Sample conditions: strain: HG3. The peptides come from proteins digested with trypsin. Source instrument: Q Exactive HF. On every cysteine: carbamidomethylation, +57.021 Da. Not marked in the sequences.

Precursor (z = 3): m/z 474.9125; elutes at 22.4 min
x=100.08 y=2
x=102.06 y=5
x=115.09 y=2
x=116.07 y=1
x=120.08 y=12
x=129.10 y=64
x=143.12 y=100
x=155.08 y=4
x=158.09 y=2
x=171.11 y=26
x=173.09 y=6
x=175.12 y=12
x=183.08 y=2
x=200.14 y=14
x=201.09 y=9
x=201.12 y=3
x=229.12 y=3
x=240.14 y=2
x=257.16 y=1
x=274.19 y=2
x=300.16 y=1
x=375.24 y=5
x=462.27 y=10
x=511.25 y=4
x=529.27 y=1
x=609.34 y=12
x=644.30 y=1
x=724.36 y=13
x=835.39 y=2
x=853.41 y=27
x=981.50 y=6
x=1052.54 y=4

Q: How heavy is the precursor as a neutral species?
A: It is 1421.716 Da, since (m/z − 1.00728) × 3 gives that value.

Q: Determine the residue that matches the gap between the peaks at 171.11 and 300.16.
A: The match is glutamate (E): gap 129.05, residue mass 129.04.

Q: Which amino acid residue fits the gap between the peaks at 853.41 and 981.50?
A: The gap amounts to 128.09; the matching residue is lysine (K) at residue mass 128.09.

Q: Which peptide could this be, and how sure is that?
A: AVEAAKEDFSTVR (secure)

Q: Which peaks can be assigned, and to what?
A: immonium E = 102.06 | immonium F = 120.08 | a2 = 143.12 | y1-NH3 = 158.09 | b2 = 171.11 | internal EA-CO = 173.09 | y1 = 175.12 | internal EA-H2O = 183.08 | internal AK = 200.14 | internal EA = 201.09 | internal TV = 201.12 | internal VE = 229.12 | y2-NH3 = 257.16 | y2 = 274.19 | b3 = 300.16 | y3 = 375.24 | y4 = 462.27 | y5 = 609.34 | y6 = 724.36 | y7-H2O = 835.39 | y7 = 853.41 | y8 = 981.50 | y9 = 1052.54